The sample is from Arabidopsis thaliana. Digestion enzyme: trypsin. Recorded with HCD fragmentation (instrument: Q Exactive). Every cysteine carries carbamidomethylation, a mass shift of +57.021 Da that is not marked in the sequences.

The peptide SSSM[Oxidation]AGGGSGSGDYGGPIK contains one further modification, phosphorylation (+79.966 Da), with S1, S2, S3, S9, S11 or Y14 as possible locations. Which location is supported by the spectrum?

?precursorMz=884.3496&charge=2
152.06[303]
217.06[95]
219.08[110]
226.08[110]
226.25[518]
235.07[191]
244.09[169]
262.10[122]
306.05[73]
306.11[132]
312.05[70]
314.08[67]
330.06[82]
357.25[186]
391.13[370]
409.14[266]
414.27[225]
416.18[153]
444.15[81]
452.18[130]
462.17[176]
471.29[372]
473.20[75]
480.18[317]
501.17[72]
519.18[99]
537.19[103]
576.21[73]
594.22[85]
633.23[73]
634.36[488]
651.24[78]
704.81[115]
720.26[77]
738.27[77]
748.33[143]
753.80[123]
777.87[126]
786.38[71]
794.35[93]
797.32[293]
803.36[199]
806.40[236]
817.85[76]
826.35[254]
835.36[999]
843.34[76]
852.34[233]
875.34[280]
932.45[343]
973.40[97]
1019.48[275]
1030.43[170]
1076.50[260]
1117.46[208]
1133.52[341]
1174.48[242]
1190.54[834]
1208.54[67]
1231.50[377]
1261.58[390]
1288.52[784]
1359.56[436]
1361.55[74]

The ion evidence from b9 at 738.27, y9 at 973.40 and y10 at 1030.43 matches a modified S11 and not a modification on S9. The observation of y6 at 634.36 and y8 at 806.40 is consistent with S11 and inconsistent with Y14. Checked against y13 at 1231.50, y14 at 1288.52 and y15 at 1359.56: S11 fits, no fit for S3. With the modification at S11, the peptide reads SSSM[Oxidation]AGGGSGS[Phospho]GDYGGPIK.

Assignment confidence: 99%
Identified fragments: y3 +PIK at 357.25, y4 +G at 414.27, y5 +G at 471.29, y6 +Y at 634.36, y8 +GD at 806.40, y9 +S[Phospho] at 973.40, y10 +G at 1030.43, y11 +S at 1117.46, y12 +G at 1174.48, y13 +G at 1231.50, y14 +G at 1288.52, y15 +A at 1359.56, y16 2+ +M[Oxidation] at 753.80, y17 2+ +S at 797.32, b3 +SSS at 262.10, b4 +M[Oxidation] at 409.14, b5 +A at 480.18, b6 +G at 537.19, b7 +G at 594.22, b8 +G at 651.24, b9 +S at 738.27, y10-H3PO4 at 932.45, y11-H3PO4 at 1019.48, y12-H3PO4 at 1076.50, y13-H3PO4 at 1133.52, y14-H3PO4 at 1190.54, y15-H3PO4 at 1261.58, y16-H3PO4 2+ at 704.81, y17-H3PO4 2+ at 748.33, b3-H2O at 244.09, b4-H2O at 391.13, b5-CH4SO at 416.18, b5-H2O at 462.17, b6-CH4SO at 473.20, b6-H2O at 519.18, b7-H2O at 576.21, b8-H2O at 633.23, b9-H2O at 720.26, a5 at 452.18, precursor-H3PO4 2+ at 835.36, precursor-CH4SO 2+ at 852.34, precursor-H2O 2+ at 875.34, int SM[Oxidation]-H2O at 217.06, int M[Oxidation]A at 219.08, int SM[Oxidation] at 235.07, int SM[Oxidation]A at 306.11